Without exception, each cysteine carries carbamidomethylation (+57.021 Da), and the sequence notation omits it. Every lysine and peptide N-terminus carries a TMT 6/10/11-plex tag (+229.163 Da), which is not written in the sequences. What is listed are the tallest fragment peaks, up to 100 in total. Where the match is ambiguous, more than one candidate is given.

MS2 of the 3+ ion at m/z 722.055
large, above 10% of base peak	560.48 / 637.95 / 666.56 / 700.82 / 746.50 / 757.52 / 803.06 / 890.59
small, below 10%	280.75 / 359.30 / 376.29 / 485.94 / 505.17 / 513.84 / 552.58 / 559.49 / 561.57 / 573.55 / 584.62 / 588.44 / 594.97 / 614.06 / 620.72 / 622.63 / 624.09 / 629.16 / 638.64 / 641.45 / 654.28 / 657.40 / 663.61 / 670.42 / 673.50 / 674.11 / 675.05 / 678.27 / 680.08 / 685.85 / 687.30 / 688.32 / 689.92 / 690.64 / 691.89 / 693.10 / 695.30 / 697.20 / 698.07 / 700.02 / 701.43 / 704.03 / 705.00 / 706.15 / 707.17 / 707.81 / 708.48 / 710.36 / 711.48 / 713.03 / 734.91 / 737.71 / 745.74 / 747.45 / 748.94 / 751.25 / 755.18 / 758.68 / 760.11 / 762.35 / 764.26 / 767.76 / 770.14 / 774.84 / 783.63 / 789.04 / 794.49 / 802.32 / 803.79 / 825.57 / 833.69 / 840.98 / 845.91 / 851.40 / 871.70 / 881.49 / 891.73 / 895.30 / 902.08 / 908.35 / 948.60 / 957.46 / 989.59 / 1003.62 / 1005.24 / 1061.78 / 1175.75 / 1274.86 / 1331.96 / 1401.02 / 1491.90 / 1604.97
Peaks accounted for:
- 560.48: y3
- 673.50: y4
- 833.69: y5
- 890.59: y6
- 552.58: y8++
- 1061.78: b8
- 1175.75: b9
- 588.44: b9++
- 1274.86: b10
- 637.95: b10++
- 1331.96: b11
- 666.56: b11++
- 1491.90: b12
- 746.50: b12++
- 1604.97: b13
- 803.06: b13++
- 561.57: y3 isotope
- 891.73: y6 isotope
ID: ETLGGTCLNVGCIPSK 0.99
Modifications: only the fixed ones; Monoisotopic mass: 2163.1434 Da; Bond coverage: 6 of 15; Protein: Dihydrolipoyl dehydrogenase, mitochondrial (Dld, O08749); Protein's organism: Mus musculus; Measured neutral mass: 2163.143 Da; Residues whose order the peaks leave open: E1-L8, P14-K16

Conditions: Species: Mus musculus. Recorded for this sample: strain: Diversity Outbred; material: heart; mixed in run: 10 mice of ages 6, 12 and 18 months, both sexes. Protease used: trypsin. Spectra from Orbitrap Fusion, fragmentation method CID. Fragment masses are of low resolution, good to about 0.5 m/z.